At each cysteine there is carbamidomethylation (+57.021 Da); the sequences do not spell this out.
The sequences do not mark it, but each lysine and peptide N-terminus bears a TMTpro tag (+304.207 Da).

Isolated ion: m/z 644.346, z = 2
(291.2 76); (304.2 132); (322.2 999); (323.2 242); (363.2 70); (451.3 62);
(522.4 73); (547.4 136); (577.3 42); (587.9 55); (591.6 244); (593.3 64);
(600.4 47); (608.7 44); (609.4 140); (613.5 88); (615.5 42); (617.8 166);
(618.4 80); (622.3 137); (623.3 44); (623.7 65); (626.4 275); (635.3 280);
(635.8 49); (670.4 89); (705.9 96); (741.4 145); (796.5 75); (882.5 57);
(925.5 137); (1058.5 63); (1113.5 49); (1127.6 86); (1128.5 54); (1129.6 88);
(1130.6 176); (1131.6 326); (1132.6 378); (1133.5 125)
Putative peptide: TSFGVETSR, probability 0.90
Modifications: only the fixed ones
Theoretical neutral mass: 1286.6791 Da
Cleavages seen: 4 of 8
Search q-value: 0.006
Protein: o-succinylbenzoate synthase (KY5_7740, A0A291QMH2)
Location: 21-29
Taxon: Streptomyces formicae
Measured neutral mass: 1286.677 Da
Stretches of unproven order: S2-V5, T7-S8
Peaks accounted for: [(363.2, "y3"), (882.5, "y8"), (796.5, "b5"), (925.5, "b6"), (1113.5, "b8"), (622.3, "b3-18"), (635.3, "parent-18^2"), (623.3, "b3-18 13C")]

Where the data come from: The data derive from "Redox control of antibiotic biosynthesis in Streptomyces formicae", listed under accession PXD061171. The biological source of the sample is Streptomyces formicae. Sample conditions: material: whole-cell biomass; medium: SFM agar; time: 5 days growth. Peptides were produced with trypsin as the protease. MS/MS on Orbitrap Eclipse, fragmentation by CID. Fragment tolerance: 0.5 m/z.